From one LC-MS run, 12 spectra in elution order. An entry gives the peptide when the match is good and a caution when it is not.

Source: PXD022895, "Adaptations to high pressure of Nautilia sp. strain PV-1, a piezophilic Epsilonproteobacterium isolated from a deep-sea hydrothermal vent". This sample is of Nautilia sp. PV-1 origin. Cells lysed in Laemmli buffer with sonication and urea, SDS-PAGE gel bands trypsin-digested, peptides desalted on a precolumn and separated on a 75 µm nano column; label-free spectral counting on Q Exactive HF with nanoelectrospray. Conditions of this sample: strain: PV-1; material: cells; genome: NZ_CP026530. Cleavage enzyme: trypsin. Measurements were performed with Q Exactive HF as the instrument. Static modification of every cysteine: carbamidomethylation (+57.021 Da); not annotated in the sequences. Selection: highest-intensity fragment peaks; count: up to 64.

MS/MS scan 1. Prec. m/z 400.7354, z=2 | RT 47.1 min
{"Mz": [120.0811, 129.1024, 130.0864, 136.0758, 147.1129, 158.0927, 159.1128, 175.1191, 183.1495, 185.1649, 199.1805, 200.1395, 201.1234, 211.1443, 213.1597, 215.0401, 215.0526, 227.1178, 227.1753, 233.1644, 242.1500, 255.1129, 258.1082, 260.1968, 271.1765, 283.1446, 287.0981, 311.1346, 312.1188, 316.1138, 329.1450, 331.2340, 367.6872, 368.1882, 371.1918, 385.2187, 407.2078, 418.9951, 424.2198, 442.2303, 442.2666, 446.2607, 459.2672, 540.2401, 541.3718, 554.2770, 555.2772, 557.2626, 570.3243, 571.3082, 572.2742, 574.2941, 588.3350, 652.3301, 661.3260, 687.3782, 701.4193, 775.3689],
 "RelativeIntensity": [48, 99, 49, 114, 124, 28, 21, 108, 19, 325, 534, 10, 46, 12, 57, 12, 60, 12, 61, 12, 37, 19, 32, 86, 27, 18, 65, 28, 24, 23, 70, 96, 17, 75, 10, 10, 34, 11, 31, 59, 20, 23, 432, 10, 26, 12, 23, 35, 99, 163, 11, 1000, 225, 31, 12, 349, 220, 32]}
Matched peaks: 175.1191 is y1 +R | 459.2672 is y4 +GNL | 574.2941 is y5 +D | 687.3782 is y6 +I | 227.1753 is b2 +II | 158.0927 is y1-17 | 271.1765 is y2-17 | 385.2187 is y3-17 | 557.2626 is y5-17 | 199.1805 is a2 | 287.0981 is internal DGN
Potential peptides:
- IIDGNLR: fairly confident, 95%
Formula: C34H61N11O11 | Intensity explained: 50% | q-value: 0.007

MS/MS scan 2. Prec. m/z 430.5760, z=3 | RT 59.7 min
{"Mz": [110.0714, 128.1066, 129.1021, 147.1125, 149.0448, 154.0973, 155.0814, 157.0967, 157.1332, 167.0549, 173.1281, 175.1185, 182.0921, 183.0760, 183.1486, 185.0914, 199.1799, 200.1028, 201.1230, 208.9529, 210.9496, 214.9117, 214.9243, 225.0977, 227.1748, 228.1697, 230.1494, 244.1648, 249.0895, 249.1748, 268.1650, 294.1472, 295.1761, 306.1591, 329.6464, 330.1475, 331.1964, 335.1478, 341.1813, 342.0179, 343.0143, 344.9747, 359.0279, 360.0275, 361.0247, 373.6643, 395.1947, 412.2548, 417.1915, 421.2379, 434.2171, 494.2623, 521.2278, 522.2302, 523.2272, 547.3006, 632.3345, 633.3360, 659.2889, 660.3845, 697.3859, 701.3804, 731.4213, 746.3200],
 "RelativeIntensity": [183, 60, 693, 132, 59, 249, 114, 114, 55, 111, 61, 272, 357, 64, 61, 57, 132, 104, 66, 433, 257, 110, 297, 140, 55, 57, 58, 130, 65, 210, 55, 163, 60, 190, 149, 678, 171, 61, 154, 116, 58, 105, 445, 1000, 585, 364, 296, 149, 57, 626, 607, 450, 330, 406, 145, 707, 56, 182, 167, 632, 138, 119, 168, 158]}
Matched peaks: 147.1125 is y1 +K | 294.1472 is y2 +M(+15.99) | 395.1947 is y3 +T | 494.2623 is y4 +V | 228.1697 is b2 +VK | 412.2548 is b4 +SP | 697.3859 is b7 +IDG | 129.1021 is y1-18 | 230.1494 is y2-64 | 331.1964 is y3-64 | 701.3804 is y7-64
Potential peptides:
- VKSPIDGVVTM(+15.99)K: fairly confident, 90%
Formula: C56H100N14O18S | Intensity explained: 17% | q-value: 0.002

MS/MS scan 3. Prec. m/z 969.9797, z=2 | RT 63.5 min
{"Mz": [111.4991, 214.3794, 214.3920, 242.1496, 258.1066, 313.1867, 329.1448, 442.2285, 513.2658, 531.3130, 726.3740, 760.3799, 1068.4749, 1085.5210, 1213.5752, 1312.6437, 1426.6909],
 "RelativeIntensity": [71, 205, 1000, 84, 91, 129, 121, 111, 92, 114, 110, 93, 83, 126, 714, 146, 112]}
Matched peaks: 531.3130 is y5 | 760.3799 is y7 +ND | 1085.5210 is y10 +NPN | 1213.5752 is y12 +GA | 1312.6437 is y13 +V | 1426.6909 is y14 +N | 313.1867 is b3 +AIQ | 442.2285 is b4 +E | 513.2658 is b5 +A | 726.3740 is b7 +NV | 242.1496 is internal IQ | 258.1066 is internal QE | 329.1448 is internal QEA
Potential peptides:
- AIQEANVGANPNNDGDVIK: fairly confident, 90%
Formula: C80H131N25O31 | Intensity explained: 60% | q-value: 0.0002

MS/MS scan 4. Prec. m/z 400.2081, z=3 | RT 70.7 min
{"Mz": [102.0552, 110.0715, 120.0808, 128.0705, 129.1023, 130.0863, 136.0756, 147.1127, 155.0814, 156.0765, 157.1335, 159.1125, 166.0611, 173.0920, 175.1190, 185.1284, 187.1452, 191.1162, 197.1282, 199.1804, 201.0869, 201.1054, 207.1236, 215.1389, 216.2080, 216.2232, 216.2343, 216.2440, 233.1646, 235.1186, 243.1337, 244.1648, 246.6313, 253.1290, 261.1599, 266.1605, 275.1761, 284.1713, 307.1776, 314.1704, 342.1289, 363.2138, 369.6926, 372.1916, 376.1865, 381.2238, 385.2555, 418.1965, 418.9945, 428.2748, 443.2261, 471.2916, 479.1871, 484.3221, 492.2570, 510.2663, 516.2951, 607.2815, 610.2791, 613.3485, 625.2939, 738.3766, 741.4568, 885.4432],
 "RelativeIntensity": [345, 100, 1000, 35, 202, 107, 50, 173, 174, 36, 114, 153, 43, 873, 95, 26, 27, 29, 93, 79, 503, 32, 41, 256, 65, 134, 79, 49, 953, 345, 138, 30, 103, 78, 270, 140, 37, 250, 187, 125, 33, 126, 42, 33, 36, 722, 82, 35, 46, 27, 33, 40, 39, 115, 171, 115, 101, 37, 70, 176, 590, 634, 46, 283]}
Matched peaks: 147.1127 is y1 +K | 284.1713 is y2 +H | 381.2238 is y3 +P | 191.1162 is y3^2 | 510.2663 is y4 +E | 625.2939 is y5 +D | 738.3766 is y6 +I | 369.6926 is y6^2 | 885.4432 is y7 +F | 443.2261 is y7^2 | 201.0869 is b2 +AE | 314.1704 is b3 +L | 129.1023 is y1-18 | 130.0863 is y1-17 | 266.1605 is y2-18 | 363.2138 is y3-18 | 492.2570 is y4-18 | 246.6313 is y4-18^2 | 607.2815 is y5-18 | 173.0920 is a2 | 207.1236 is internal PH-28 | 215.1389 is internal EL-28 | 233.1646 is internal LF-28 | 235.1186 is internal PH | 243.1337 is internal EL | 261.1599 is internal LF | 342.1289 is internal DEP | 376.1865 is internal FID | 479.1871 is internal DEPH | 102.0552 is imm(E) | 110.0715 is imm(H) | 120.0808 is imm(F)
Potential peptides:
- AELFIDEPHK: confident, 99%
Formula: C55H83N13O17 | Intensity explained: 79% | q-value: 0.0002

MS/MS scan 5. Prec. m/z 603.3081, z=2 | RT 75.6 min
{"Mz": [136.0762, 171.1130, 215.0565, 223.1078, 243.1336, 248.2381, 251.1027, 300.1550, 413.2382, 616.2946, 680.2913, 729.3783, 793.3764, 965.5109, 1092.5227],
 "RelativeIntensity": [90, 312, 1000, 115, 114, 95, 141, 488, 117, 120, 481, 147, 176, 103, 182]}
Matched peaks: 680.2913 is y6 | 793.3764 is y7 +I | 1092.5227 is y10 +GEL | 171.1130 is b2 +IG | 300.1550 is b3 +E | 413.2382 is b4 +L | 616.2946 is y6-64 | 729.3783 is y7-64 | 243.1336 is internal EL
Potential peptides:
- IGELIAEAM(+15.99)DK: confident, 99%
Formula: C51H88N12O19S | Intensity explained: 58% | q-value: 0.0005

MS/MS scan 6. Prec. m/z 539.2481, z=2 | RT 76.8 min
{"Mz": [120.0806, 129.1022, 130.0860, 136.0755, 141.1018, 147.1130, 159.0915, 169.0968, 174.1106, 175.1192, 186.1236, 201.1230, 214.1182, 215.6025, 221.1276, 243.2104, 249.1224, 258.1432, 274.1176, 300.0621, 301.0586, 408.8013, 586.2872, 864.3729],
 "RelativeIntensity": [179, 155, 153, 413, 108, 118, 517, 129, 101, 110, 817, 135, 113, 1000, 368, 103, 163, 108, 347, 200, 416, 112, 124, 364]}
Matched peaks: 147.1130 is y1 +K | 586.2872 is y4 +FYE | 864.3729 is y6 +YD | 214.1182 is b2 +NV | 129.1022 is y1-18 | 130.0860 is y1-17 | 258.1432 is y2-18 | 186.1236 is a2 | 120.0806 is imm(F) | 136.0755 is imm(Y)
Potential peptides:
- NVYDFYEK: fairly confident, 90%
Formula: C51H68N10O16 | Intensity explained: 40% | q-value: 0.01

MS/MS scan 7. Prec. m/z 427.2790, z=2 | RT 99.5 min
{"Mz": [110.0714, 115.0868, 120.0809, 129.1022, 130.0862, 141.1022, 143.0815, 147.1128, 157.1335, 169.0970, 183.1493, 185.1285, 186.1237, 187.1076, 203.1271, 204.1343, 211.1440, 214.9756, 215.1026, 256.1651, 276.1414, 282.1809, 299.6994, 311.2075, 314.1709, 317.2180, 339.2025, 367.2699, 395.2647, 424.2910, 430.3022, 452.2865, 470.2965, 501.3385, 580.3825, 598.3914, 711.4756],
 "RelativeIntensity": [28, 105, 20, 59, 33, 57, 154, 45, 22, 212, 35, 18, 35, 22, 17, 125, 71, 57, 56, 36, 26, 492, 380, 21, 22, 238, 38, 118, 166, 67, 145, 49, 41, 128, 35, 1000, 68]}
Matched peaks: 147.1128 is y1 +K | 204.1343 is y2 +G | 317.2180 is y3 +L | 430.3022 is y4 +L | 501.3385 is y5 +A | 598.3914 is y6 +P | 299.6994 is y6^2 | 711.4756 is y7 +I | 143.0815 is b2 +AA | 256.1651 is b3 +I | 129.1022 is y1-18 | 130.0862 is y1-17 | 186.1237 is y2-18 | 187.1076 is y2-17 | 115.0868 is a2 | 141.1022 is internal PA-28 | 157.1335 is internal AI-28 | 169.0970 is internal PA | 183.1493 is internal IP-28 | 185.1285 is internal AI | 211.1440 is internal IP | 282.1809 is internal AIP | 395.2647 is internal IPAL | 452.2865 is internal PALLG
Potential peptides:
- AAIPALLGK: confident, 99%
Formula: C40H72N10O10 | Intensity explained: 87% | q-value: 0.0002

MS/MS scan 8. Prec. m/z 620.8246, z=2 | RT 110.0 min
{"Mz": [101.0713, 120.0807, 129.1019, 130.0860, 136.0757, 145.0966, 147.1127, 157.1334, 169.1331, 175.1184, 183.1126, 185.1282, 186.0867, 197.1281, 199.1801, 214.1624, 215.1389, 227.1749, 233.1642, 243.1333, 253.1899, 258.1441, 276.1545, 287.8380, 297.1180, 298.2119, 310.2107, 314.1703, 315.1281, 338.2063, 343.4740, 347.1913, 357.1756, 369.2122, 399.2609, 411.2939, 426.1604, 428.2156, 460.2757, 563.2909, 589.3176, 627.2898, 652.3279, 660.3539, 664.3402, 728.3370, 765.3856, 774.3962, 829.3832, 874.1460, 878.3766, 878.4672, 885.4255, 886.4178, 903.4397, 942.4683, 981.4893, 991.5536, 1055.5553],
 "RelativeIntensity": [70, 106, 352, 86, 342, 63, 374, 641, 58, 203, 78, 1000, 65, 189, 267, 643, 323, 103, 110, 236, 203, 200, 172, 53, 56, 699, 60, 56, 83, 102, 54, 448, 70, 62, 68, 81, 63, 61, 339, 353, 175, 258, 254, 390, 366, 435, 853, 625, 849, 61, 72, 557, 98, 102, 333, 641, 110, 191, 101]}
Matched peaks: 147.1127 is y1 +K | 276.1545 is y2 +E | 347.1913 is y3 +A | 460.2757 is y4 +I | 589.3176 is y5 +E | 660.3539 is y6 +A | 774.3962 is y7 +N | 903.4397 is y8 +E | 338.2063 is b3 +(-17.03)-QLL | 652.3279 is b6 +ENA | 129.1019 is y1-18 | 130.0860 is y1-17 | 258.1441 is y2-18 | 885.4255 is y8-18 | 886.4178 is y8-17 | 197.1281 is a2 | 310.2107 is a3 | 297.1180 is internal ENA-18 | 314.1703 is internal AEI | 315.1281 is internal ENA | 357.1756 is internal LEN | 428.2156 is internal LENA | 101.0713 is imm(Q)
Potential peptides:
- (-17.03)-QLLENAEIAEK: confident, 99%
Formula: C54H89N13O20 | Intensity explained: 31% | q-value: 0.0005
Apparently also in the isolation window: ALILTTGTFM(+15.99)R (2+, m/z 620.34): 175.1184 is y1 | 185.1282 is b2 | 298.2119 is b3 | 411.2939 is b4 | 627.2898 is y5 | 728.3370 is y6 | 829.3832 is y7 | 942.4683 is y8 | 1055.5553 is y9

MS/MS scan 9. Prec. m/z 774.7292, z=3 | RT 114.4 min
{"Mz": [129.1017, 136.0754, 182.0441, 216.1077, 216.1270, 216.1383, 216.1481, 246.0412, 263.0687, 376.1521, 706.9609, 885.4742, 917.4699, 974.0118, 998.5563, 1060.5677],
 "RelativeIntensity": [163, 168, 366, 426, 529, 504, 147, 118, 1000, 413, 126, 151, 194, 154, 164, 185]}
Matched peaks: 1060.5677 is y9 | 917.4699 is y16^2 | 974.0118 is y17^2 +I | 263.0687 is b2 +DM(+15.99) | 376.1521 is b3 +I | 129.1017 is y1-18 | 885.4742 is y16-64^2 | 136.0754 is imm(Y)
Potential peptides:
- DM(+15.99)IIYSTTHLAPDM(+15.99)LEALKK: tentative, 60%
- another sequence or form: tentative, 40%

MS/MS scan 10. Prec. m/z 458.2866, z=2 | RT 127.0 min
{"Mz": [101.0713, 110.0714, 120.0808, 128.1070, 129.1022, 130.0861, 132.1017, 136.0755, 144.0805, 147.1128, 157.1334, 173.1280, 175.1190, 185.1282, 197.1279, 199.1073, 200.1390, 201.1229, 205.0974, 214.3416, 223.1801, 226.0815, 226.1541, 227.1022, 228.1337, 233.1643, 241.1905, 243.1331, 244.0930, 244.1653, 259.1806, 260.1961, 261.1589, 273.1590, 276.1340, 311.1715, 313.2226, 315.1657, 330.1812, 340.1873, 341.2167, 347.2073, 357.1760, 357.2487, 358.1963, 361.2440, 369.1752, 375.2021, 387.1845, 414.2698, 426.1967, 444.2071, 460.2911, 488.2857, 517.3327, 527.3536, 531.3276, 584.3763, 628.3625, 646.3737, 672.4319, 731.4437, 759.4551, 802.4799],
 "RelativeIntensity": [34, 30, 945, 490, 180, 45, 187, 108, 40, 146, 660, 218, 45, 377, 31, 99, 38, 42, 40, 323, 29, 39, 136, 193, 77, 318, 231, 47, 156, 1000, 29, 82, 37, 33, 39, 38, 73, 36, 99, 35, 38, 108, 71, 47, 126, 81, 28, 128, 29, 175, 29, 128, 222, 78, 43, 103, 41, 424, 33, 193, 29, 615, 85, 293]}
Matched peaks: 147.1128 is y1 +K | 244.1653 is y2 +P | 357.2487 is y3 +L | 414.2698 is y4 +G | 527.3536 is y5 +L | 584.3763 is y6 +G | 731.4437 is y7 +F | 802.4799 is y8 +A | 185.1282 is b2 +LA | 129.1022 is y1-18 | 130.0861 is y1-17 | 226.1541 is y2-18 | 157.1334 is a2 | 205.0974 is internal FG | 228.1337 is internal GLG | 276.1340 is internal AFG | 341.2167 is internal GLGL | 375.2021 is internal FGLG | 120.0808 is imm(F)
Potential peptides:
- LAFGLGLPK: confident, 99%
Formula: C45H74N10O10 | Intensity explained: 55% | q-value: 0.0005

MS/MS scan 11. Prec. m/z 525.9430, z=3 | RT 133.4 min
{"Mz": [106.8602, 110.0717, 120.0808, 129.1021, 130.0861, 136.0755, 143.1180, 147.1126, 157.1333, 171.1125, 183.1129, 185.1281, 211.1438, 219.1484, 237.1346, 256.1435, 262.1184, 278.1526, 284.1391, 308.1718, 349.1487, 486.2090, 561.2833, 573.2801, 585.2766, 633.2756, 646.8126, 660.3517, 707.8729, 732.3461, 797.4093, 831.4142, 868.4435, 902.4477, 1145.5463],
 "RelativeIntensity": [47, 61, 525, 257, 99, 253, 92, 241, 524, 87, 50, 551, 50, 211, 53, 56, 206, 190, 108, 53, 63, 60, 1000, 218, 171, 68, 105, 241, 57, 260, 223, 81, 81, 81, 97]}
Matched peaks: 147.1126 is y1 +K | 278.1526 is y2 +M | 561.2833 is y4 +PW | 660.3517 is y5 +V | 797.4093 is y6 +H | 868.4435 is y7 +A | 1145.5463 is y9 +NY | 573.2801 is y9^2 | 646.8126 is y10^2 +F | 185.1281 is b2 +LA | 129.1021 is y1-18 | 130.0861 is y1-17 | 157.1333 is a2 | 143.1180 is internal AV-28 | 171.1125 is internal AV | 237.1346 is internal HV | 256.1435 is internal PW-28 | 262.1184 is internal FN | 284.1391 is internal PW | 308.1718 is internal AHV | 349.1487 is internal NYA | 486.2090 is internal NYAH | 110.0717 is imm(H) | 120.0808 is imm(F) | 136.0755 is imm(Y)
Potential peptides:
- LAVFNYAHVPWMK: confident, 99%
Formula: C77H110N18O16S | Intensity explained: 84% | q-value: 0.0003

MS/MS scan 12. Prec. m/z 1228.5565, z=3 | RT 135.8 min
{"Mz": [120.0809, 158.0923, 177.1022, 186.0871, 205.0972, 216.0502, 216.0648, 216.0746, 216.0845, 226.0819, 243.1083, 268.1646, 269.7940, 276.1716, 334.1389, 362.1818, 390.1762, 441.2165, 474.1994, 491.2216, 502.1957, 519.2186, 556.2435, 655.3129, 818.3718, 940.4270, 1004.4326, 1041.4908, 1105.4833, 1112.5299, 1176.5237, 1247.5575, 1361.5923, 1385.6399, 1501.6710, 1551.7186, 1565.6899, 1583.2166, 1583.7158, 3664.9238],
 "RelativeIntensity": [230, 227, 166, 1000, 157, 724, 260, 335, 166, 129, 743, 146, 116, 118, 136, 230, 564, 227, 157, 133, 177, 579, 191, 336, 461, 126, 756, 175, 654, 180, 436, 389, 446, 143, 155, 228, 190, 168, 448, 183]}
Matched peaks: 441.2165 is y3 +M(+15.99)FK | 556.2435 is y4 +D | 655.3129 is y5 +V | 818.3718 is y6 +Y | 1004.4326 is y8 +GE | 1105.4833 is y9 +T | 1176.5237 is y10 +A | 1247.5575 is y11 +A | 1361.5923 is y12 +N | 1565.6899 is y14 +GF | 1583.2166 is y29^2 | 186.0871 is b2 +NA | 243.1083 is b3 +G | 390.1762 is b4 +F | 519.2186 is b5 +E | 276.1716 is y2-18 | 1041.4908 is y9-64 | 1112.5299 is y10-64 | 226.0819 is b3-17 | 502.1957 is b5-17 | 158.0923 is a2 | 362.1818 is a4 | 491.2216 is a5 | 177.1022 is internal GF-28 | 205.0972 is internal GF | 268.1646 is internal PGI | 334.1389 is internal GFE | 120.0809 is imm(F) | 1583.7158 is y29^2+i
Potential peptides:
- NAGFEPGIVAM(+15.99)KVEEADENTGFNAATGEYVDM(+15.99)FK: fairly confident, 90%
Formula: C160H239N39O57S2 | Intensity explained: 79% | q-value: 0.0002